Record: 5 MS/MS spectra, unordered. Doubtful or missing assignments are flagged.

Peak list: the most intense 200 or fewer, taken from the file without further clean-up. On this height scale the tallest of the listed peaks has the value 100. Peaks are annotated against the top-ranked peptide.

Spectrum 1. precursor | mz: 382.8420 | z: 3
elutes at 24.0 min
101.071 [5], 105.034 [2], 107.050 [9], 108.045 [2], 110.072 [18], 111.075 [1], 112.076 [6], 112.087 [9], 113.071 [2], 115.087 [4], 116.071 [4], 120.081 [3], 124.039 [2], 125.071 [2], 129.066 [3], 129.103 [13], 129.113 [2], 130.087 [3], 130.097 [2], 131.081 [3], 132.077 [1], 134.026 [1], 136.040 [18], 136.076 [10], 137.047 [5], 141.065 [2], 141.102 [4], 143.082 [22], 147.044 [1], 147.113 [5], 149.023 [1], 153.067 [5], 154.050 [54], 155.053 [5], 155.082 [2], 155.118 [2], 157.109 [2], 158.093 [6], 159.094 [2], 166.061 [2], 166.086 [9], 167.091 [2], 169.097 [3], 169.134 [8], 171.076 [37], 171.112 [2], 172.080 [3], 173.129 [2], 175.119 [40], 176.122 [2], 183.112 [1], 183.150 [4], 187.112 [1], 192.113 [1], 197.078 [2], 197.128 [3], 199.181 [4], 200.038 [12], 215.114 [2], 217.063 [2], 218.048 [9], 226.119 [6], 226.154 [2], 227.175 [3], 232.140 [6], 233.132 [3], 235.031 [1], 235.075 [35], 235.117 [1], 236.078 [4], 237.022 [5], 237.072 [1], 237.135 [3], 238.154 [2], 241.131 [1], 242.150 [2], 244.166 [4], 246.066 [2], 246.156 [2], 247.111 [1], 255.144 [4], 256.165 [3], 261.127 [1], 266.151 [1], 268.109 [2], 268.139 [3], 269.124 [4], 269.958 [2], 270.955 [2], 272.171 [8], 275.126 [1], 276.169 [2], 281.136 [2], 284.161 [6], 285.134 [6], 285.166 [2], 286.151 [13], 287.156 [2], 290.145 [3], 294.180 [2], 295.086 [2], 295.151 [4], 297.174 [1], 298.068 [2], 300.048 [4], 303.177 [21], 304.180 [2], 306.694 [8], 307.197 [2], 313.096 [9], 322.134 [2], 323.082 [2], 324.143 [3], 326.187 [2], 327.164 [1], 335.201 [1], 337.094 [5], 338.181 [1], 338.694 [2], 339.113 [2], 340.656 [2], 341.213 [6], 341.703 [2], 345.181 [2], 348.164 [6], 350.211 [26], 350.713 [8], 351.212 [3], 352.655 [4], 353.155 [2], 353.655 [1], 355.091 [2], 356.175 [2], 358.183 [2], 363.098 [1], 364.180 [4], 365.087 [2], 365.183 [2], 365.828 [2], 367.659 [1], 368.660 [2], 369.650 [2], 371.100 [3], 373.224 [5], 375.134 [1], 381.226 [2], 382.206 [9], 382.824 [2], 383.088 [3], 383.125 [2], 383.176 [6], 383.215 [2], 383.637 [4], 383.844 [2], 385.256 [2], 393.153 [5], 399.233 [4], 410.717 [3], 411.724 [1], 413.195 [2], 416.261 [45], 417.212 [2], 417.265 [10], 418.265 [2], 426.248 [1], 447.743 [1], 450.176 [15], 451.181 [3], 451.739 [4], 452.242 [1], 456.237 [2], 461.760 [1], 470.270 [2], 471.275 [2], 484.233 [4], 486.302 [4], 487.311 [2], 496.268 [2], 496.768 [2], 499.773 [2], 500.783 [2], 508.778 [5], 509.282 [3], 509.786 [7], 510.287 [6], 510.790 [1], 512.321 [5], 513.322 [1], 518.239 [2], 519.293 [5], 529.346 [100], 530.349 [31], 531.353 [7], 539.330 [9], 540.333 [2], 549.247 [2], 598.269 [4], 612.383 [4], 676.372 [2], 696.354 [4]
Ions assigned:
175.12 → y1 +R
232.14 → y2 +G
285.13 → b2 +FH
356.18 → b3 +A
413.20 → b4 +G
484.23 → b5 +A
157.11 → y1-H2O
158.09 → y1-NH3
215.11 → y2-NH3
340.66 → b7-H2O++
456.24 → a5
110.07 → imm H
112.09 → imm R-NH3
120.08 → imm F
129.11 → imm R
111.08 → imm H 13C
159.09 → y1-NH3 13C
176.12 → y1 13C
Top candidate: FHAGAN(+0.98)VGC(+57.02)GR 35%

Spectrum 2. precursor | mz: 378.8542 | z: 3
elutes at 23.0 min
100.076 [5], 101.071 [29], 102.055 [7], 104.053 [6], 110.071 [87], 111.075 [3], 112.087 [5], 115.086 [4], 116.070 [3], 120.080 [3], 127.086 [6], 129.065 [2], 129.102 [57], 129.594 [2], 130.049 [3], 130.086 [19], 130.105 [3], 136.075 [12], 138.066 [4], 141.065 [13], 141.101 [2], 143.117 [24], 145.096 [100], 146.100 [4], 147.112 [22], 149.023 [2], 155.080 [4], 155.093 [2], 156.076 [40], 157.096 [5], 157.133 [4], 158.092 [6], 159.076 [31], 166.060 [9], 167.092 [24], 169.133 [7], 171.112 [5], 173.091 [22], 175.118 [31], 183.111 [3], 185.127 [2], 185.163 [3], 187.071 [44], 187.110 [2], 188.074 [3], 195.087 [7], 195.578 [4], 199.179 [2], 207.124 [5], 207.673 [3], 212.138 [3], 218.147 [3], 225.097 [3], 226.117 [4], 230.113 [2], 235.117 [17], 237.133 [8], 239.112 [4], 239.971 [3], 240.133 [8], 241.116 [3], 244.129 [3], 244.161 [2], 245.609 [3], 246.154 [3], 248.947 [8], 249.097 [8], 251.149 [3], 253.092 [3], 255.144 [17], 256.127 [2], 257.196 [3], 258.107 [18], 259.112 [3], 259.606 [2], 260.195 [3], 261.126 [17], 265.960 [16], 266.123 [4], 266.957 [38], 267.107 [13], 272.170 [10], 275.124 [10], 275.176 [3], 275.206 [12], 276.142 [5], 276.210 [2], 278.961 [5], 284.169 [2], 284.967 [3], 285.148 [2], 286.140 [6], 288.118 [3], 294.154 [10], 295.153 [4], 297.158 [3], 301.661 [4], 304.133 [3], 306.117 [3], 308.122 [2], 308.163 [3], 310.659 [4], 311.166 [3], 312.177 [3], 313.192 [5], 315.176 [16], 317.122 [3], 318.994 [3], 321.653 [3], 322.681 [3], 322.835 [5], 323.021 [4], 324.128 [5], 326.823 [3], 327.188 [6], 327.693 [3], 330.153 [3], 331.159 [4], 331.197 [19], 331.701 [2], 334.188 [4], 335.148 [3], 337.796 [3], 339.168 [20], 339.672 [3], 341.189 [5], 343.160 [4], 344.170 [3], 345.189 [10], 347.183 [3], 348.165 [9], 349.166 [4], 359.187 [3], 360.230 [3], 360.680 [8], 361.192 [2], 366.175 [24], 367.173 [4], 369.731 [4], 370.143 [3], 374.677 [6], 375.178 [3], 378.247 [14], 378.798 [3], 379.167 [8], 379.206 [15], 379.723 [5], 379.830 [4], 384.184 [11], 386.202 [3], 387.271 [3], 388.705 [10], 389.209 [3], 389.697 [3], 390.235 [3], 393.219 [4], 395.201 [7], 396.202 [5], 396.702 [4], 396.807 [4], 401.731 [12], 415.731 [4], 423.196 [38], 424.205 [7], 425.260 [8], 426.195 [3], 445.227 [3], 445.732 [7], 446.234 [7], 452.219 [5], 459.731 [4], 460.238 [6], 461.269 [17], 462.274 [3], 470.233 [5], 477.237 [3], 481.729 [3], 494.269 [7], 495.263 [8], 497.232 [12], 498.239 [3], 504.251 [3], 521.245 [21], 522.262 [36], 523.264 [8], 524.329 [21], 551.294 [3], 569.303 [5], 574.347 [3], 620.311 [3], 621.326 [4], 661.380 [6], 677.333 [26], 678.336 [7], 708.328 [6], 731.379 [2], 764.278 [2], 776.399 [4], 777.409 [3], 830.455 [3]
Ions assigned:
156.08 → y1 +H
255.14 → y2 +V
384.18 → y3 +E
521.25 → y4 +H
261.13 → y4++
620.31 → y5 +V
310.66 → y5++
677.33 → y6 +G
339.17 → y6++
776.40 → y7 +V
388.71 → y7++
173.09 → b2 +TA
288.12 → b3 +D
138.07 → y1-H2O
237.13 → y2-H2O
366.18 → y3-H2O
155.08 → b2-H2O
497.23 → b6-H2O
145.10 → a2
258.11 → internal-ADA
286.14 → internal-DAV
294.15 → internal-GVH
343.16 → internal-DAVG
423.20 → internal-GVHE
102.06 → imm E
110.07 → imm H
111.08 → imm H 13C
146.10 → a2 13C
259.11 → internal-ADA 13C
339.67 → y6++ 13C
389.21 → y7++ 13C
498.24 → b6-H2O 13C
678.34 → y6 13C
777.41 → y7 13C
Top candidate: TADAVGVHEVH 99%
Molecular formula: C48H75N15O17; Monoisotopic mass: 1133.5465 Da

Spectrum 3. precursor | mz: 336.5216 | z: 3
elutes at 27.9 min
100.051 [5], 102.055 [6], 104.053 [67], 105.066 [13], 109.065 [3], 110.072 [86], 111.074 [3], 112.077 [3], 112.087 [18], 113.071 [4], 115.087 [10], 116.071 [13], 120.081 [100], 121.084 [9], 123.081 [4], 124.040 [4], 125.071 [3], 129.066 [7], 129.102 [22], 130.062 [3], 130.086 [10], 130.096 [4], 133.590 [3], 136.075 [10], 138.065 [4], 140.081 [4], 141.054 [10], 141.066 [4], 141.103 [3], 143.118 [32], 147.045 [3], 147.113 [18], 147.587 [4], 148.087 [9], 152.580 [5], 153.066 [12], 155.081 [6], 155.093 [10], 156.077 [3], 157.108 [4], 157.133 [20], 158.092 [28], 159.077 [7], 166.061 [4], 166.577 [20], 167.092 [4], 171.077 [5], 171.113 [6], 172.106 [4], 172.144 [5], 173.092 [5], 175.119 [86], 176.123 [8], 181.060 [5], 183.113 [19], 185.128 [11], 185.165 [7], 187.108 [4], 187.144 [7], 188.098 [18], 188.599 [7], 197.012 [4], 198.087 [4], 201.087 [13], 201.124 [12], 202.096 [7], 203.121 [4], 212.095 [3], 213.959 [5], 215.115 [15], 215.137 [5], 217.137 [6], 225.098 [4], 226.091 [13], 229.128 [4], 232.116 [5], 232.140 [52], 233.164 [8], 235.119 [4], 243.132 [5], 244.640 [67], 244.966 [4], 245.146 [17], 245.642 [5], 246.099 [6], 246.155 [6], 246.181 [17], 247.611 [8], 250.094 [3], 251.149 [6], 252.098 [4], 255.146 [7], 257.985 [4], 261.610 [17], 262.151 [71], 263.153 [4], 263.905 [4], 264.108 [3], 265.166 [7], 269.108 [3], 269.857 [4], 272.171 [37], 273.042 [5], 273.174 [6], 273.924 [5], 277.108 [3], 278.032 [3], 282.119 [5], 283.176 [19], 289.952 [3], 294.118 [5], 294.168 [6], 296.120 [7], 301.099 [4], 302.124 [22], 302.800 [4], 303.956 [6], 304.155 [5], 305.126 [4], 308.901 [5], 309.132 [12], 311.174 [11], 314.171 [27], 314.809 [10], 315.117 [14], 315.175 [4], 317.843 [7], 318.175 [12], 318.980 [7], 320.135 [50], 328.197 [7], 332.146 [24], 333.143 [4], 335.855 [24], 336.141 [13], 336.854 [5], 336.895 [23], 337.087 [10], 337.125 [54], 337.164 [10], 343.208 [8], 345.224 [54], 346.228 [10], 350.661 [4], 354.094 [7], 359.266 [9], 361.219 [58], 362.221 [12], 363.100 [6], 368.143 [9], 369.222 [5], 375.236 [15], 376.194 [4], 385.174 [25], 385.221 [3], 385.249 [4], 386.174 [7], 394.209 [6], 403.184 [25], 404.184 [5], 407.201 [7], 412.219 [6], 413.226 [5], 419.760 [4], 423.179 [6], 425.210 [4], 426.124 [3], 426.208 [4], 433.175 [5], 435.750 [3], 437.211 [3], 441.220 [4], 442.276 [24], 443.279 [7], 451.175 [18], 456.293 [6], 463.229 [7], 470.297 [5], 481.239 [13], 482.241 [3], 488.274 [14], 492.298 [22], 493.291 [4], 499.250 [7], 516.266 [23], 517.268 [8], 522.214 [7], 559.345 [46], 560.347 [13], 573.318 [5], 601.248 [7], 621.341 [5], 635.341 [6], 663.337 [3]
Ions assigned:
175.12 → y1 +R
232.14 → y2 +G
345.22 → y3 +L
492.30 → y4 +F
435.75 → y7++ +H(+57.02)AL
332.15 → b2 +HH(+57.02)
166.58 → b2++
403.18 → b3 +A
202.10 → b3++
516.27 → b4 +L
663.34 → b5 +F
157.11 → y1-H2O
158.09 → y1-NH3
215.12 → y2-NH3
328.20 → y3-NH3
385.17 → b3-H2O
304.16 → a2
488.27 → a4
635.34 → a5
110.07 → imm H
112.09 → imm R-NH3
120.08 → imm F
111.07 → imm H 13C
121.08 → imm F 13C
176.12 → y1 13C
346.23 → y3 13C
386.17 → b3-H2O 13C
404.18 → b3 13C
517.27 → b4 13C
Top candidate: HH(+57.02)ALFLGR 45%; H(+57.02)HALFLGR 30%

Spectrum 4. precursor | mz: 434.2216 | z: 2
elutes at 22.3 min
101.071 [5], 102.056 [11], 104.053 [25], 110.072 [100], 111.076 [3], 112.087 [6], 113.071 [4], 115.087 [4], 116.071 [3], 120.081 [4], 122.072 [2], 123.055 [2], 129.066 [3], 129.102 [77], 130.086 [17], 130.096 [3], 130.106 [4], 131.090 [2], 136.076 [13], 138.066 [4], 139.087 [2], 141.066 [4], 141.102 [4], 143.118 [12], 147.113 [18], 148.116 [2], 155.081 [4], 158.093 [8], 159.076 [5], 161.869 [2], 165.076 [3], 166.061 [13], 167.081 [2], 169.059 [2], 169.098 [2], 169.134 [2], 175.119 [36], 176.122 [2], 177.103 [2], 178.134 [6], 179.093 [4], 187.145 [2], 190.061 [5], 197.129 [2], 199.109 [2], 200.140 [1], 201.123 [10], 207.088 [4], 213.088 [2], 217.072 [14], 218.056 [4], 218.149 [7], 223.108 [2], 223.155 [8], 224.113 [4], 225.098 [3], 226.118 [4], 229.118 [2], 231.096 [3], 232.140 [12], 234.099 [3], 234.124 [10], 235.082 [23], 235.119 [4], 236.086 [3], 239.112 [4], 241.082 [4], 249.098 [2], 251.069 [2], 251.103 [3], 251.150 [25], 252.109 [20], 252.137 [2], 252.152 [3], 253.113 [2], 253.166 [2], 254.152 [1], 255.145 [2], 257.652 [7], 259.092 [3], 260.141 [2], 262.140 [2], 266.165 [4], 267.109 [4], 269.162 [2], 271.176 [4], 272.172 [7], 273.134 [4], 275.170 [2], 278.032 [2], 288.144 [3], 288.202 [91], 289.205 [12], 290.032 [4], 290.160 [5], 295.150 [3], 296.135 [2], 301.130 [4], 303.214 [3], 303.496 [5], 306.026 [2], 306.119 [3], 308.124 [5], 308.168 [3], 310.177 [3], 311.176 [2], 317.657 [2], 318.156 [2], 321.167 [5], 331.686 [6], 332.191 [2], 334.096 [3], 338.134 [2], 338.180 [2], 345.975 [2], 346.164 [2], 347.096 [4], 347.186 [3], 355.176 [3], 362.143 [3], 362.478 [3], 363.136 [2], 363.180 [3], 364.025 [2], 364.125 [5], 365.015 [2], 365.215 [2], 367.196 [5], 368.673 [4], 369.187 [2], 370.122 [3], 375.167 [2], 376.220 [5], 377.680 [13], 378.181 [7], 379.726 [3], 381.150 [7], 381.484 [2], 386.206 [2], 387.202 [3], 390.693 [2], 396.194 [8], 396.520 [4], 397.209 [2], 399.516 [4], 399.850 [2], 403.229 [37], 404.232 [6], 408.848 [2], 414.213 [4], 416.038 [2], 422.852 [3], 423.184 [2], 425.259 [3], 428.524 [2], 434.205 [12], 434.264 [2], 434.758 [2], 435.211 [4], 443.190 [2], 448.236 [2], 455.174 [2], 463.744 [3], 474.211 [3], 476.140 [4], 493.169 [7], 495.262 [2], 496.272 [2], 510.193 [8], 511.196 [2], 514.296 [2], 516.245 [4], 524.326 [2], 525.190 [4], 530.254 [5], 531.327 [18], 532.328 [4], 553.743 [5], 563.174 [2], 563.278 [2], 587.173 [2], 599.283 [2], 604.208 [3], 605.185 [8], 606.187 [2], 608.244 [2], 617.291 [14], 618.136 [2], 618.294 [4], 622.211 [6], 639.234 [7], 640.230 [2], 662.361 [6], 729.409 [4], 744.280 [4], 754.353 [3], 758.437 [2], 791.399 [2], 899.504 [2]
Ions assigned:
147.11 → y1 +K
310.18 → y2 +Y
367.20 → y3 +G
530.25 → y4 +Y
617.29 → y5 +S
754.35 → y6 +H
377.68 → y6++
251.15 → b2 +LH
338.18 → b3 +S
129.10 → y1-H2O
130.09 → y1-NH3
599.28 → y5-H2O
368.67 → y6-H2O++
223.16 → a2
308.12 → internal-SYG
110.07 → imm H
136.08 → imm Y
111.08 → imm H 13C
130.11 → y1-H2O 13C
131.09 → y1-NH3 13C
148.12 → y1 13C
252.15 → b2 13C
378.18 → y6++ 13C
618.29 → y5 13C
Top candidate: LHSYGYK 90%
Molecular formula: C41H58N10O11; Monoisotopic mass: 866.4287 Da

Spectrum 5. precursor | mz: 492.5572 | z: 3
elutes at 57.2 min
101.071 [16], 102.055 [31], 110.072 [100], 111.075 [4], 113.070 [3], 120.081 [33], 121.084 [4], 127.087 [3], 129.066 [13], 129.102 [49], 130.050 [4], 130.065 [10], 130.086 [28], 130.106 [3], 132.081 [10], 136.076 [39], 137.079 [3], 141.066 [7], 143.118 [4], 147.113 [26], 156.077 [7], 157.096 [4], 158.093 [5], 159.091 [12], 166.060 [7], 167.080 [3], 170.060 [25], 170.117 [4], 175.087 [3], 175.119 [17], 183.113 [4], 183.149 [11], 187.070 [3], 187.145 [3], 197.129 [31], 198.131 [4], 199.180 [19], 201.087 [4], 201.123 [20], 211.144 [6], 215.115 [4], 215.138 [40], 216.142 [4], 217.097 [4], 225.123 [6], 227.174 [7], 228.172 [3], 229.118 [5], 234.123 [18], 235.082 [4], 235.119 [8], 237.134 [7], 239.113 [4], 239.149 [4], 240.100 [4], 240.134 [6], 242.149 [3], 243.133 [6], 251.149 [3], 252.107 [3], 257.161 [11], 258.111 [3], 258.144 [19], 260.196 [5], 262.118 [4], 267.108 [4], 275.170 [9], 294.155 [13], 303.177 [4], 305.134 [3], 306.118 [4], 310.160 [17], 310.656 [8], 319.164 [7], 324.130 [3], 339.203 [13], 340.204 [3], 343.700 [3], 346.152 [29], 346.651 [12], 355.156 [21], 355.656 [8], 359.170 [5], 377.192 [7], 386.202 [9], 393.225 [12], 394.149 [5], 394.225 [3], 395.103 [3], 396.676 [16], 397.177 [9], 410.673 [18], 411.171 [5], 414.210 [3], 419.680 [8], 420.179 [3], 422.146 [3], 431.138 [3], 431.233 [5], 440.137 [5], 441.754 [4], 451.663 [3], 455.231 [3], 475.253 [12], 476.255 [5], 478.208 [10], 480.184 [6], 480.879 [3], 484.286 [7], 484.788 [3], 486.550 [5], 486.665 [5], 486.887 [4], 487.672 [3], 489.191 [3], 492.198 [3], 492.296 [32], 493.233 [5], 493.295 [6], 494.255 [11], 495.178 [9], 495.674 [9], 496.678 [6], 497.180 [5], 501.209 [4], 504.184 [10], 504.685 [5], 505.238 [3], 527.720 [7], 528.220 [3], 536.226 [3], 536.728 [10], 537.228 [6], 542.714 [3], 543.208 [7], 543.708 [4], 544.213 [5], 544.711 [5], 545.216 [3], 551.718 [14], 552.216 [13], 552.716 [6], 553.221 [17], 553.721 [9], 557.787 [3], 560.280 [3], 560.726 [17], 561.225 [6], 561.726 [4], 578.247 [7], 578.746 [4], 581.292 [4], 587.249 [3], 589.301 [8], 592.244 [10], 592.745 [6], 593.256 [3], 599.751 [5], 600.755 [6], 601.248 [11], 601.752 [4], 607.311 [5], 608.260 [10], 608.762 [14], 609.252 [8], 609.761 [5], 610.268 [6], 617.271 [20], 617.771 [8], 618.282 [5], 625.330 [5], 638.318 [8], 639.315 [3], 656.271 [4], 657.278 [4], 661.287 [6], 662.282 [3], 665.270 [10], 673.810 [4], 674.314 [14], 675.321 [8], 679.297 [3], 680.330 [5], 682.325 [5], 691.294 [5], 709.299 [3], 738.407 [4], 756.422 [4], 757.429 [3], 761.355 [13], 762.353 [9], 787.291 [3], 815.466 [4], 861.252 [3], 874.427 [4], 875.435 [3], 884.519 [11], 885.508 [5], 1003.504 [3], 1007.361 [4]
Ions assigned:
147.11 → y1 +K
275.17 → y2 +Q
475.25 → y4 +AE
638.32 → y5 +Y
1007.36 → y8 +SD(+37.95)E
504.18 → y8++
560.73 → y9++ +L
617.27 → y10++ +L
673.81 → y11++ +L
243.13 → b2 +EL
709.30 → b6
129.10 → y1-H2O
130.09 → y1-NH3
257.16 → y2-H2O
258.14 → y2-NH3
386.20 → y3-H2O
310.66 → y5-H2O++
451.66 → y7-H2O++
495.18 → y8-H2O++
495.67 → y8-NH3++
551.72 → y9-H2O++
608.26 → y10-H2O++
608.76 → y10-NH3++
225.12 → b2-H2O
691.29 → b6-H2O
102.06 → a1
215.14 → a2
486.55 → p-H2O+++
101.07 → imm Q
136.08 → imm Y
137.08 → imm Y 13C
216.14 → a2 13C
476.26 → y4 13C
486.89 → p-H2O+++ 13C
504.69 → y8++ 13C
552.22 → y9-H2O++ 13C
552.72 → y9-H2O++ 13C2
561.23 → y9++ 13C
561.73 → y9++ 13C2
617.77 → y10++ 13C
639.32 → y5 13C
Top candidate: ELLLSDEYAEQK plus a calcium ion in place of two protons (+37.947 Da), site not determined 90%

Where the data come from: Protein digestion was performed with trypsin. These are HCD spectra acquired on Q Exactive HF.